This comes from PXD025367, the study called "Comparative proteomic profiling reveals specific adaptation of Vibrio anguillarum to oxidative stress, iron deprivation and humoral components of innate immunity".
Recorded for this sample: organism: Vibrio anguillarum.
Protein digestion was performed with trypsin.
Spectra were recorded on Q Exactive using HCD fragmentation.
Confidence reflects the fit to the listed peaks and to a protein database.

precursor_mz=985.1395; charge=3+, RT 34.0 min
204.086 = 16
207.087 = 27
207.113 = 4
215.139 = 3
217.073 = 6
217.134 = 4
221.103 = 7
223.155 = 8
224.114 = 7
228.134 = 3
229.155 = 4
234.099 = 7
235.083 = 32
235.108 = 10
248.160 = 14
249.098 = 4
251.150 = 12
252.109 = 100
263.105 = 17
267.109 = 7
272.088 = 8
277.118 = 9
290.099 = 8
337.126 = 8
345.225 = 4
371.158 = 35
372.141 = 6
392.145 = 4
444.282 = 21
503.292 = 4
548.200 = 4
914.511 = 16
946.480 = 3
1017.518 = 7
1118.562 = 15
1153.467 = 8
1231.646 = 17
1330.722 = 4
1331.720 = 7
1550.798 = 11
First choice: HNHGFMWNEHLGYVLTCPSNLGTGLR (confidence 90%)
Formula: C131H193N39O36S2
Calculated mass: 2952.3912 Da
Mass error: +1.9 ppm
Share of listed intensity explained: 63%
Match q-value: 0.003
Residues the ladder does not order: H1-N2, H3-E9, H10-L11, G12-Y13, P18-L21, G22-T23, G24-R26
Ion assignments: 215.139 is internal LT | 223.155 is internal HL-CO | 224.114 is a2 | 228.134 is internal NL | 234.099 is b2-H2O | 235.083 is b2-NH3 | 249.098 is internal EH-H2O | 251.150 is internal HL | 252.109 is b2 | 267.109 is internal EH | 345.225 is y3 | 371.158 is b3-H2O | 372.141 is b3-NH3 | 503.292 is y5 | 914.511 is y9 | 1017.518 is y10 | 1118.562 is y11 | 1153.467 is b9 | 1231.646 is y12 | 1330.722 is y13 | 1550.798 is y15